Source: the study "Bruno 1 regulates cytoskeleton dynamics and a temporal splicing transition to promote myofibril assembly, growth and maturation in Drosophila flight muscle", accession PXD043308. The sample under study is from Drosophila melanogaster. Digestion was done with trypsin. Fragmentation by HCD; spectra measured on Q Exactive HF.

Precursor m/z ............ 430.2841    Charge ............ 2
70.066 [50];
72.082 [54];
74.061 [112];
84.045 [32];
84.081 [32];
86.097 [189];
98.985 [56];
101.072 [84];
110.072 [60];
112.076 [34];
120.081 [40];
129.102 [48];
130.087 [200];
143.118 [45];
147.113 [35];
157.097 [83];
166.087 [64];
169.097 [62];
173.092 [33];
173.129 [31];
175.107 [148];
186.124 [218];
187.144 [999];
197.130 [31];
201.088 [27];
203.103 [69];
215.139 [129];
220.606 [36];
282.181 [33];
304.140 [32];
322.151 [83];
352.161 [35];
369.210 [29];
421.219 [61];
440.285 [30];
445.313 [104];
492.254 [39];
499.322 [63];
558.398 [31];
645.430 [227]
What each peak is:
mz,ion
74.061,a1
84.081,imm K-NH3
86.097,imm L/I
129.102,y1-H2O
130.087,y1-NH3
147.113,y1
187.144,a2
197.130,b2-H2O
215.139,b2
445.313,y3
499.322,internal LSIK(cam)
558.398,y4
645.430,y5
Peptide matches:
#1 TLSIK(cam)LK: about even, 60%